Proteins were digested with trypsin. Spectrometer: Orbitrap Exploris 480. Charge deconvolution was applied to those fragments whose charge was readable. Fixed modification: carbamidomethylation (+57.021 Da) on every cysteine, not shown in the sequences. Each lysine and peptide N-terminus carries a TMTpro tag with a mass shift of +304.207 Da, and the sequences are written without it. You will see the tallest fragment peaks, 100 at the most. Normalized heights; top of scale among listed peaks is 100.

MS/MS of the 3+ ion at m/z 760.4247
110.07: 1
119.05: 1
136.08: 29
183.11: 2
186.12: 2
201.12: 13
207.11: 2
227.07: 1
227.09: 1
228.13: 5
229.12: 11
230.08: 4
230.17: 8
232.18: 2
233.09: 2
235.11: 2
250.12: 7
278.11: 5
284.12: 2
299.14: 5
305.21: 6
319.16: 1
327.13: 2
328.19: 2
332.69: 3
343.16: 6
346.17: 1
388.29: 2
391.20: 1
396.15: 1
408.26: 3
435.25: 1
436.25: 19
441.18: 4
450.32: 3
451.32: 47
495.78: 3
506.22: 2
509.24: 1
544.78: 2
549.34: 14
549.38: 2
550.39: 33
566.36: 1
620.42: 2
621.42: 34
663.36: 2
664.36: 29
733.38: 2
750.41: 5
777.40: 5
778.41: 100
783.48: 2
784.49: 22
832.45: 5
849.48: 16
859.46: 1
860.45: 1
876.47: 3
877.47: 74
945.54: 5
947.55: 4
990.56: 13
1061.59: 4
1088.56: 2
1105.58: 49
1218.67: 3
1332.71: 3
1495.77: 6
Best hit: MLDNVIDINYYAVK (0.99)
Mods: only the fixed ones | Formula: C92[13C]14H169N19[15N]4O29S | Theoretical neutral mass: 2278.2528 Da | Matched intensity: 89% | Backbone bonds with an ion: 13 of 13 | Order not fixed by the main ion series: none
Assigned peaks: imm(Y) = 136.08; internal LD-CO = 201.12; internal YA-CO = 207.11; internal IN = 228.13; internal LD = 229.12; internal DN = 230.08; internal YA = 235.11; internal NY-CO = 250.12; internal NY = 278.11; internal YY-CO = 299.14; whole tag = 305.21; internal YY = 327.13; internal VID = 328.19; internal LDN = 343.16; internal INY = 391.20; a1 = 408.26; b1 = 436.25; internal NYY = 441.18; y1 = 451.32; internal DINY = 506.22; b2 = 549.34; y2 = 550.39; y3 = 621.42; b3 = 664.36; a4 = 750.41; b4 = 778.41; y4 = 784.49; a5 = 849.48; b5-H2O = 859.46; b5-NH3 = 860.45; b5 = 877.47; y5 = 947.55; b6 = 990.56; y6 = 1061.59; b7-NH3 = 1088.56; b7 = 1105.58; b8 = 1218.67; b9 = 1332.71; b10 = 1495.77